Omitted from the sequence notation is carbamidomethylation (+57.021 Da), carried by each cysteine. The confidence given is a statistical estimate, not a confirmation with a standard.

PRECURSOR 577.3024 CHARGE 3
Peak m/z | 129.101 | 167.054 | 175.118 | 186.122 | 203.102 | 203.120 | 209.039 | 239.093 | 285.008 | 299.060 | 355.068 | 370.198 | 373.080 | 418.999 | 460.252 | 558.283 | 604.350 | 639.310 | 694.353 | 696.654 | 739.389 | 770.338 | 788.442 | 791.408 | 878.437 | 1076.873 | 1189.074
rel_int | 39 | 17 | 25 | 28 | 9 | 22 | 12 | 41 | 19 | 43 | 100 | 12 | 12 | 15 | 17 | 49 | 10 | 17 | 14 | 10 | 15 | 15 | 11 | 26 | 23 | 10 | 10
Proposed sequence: NVKPYHISPYAPTSR (90%)
Mods: none
Monoisotopic mass: 1728.8948 Da
Error: -5.4 ppm
Matched intensity: 26%
Cleavages seen: 6 of 14
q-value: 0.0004
Peaks accounted for: 175.118 y1, 186.122 a2, 370.198 b6(2+), 460.252 y4, 694.353 y6, 739.389 b6, 791.408 y7, 878.437 y8

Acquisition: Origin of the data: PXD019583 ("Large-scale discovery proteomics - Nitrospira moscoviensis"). Sample organism: Nitrospira moscoviensis. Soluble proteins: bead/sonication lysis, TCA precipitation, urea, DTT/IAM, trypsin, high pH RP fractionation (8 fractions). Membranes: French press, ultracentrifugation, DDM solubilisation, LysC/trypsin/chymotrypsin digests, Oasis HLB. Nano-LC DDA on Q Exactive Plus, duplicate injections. Recorded for this sample: run type: fraction series; strain: M-1; genome: NZ_CP011801.1; material: cells; medium: NOB mineral salts medium with nitrite; setting: membrane bioreactor, steady state; extract: soluble protein fraction, high pH reversed-phase fractionated; fraction: high pH fraction 4. The peptides come from proteins digested with trypsin.